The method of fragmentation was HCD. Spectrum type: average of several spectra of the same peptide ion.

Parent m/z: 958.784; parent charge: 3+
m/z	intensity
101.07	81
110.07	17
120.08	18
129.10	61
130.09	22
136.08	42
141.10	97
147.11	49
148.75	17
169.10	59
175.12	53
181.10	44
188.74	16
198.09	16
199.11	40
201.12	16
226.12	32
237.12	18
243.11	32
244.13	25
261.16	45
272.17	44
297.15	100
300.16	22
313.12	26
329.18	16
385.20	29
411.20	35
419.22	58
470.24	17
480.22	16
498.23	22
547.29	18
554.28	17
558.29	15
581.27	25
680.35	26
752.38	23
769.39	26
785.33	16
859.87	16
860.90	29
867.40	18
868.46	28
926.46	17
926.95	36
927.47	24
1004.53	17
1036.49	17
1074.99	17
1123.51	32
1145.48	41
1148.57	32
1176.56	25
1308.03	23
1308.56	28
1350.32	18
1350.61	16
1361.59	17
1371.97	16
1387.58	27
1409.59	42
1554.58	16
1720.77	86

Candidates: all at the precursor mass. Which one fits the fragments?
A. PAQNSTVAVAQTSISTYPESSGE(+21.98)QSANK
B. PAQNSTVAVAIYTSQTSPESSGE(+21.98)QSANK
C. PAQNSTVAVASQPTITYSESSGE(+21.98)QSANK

The answer is C. Matching b and y ions: 10 for A, 10 for B and 15 for C.

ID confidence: 0.99
Ions assigned: 101.07 (imm Q) | 129.10 (y_1-18) | 130.09 (y_1-17) | 136.08 (imm Y) | 141.10 (a_2) | 147.11 (y_1) | 169.10 (b_2) | 181.10 (int(PT-18)) | 199.11 (int(PT)) | 201.12 (int(TV)) | 226.12 (int(QP)) | 243.11 (int(QN)) | 244.13 (y_2-17) | 261.16 (y_2) | 297.15 (b_3) | 329.18 (int(AVAS)) | 411.20 (b_4) | 419.22 (y_4) | 470.24 (a_5) | 480.22 (b_5-18) | 498.23 (b_5) | 547.29 (y_5) | 581.27 (b_6-18) | 680.35 (b_7-18) | 752.38 (b_8-17) | 769.39 (b_8) | 860.90 (y_16^2) | 868.46 (b_9) | 1145.48 (y_11) | 1308.56 (y_12) | 1409.59 (y_13) | 1720.77 (y_16)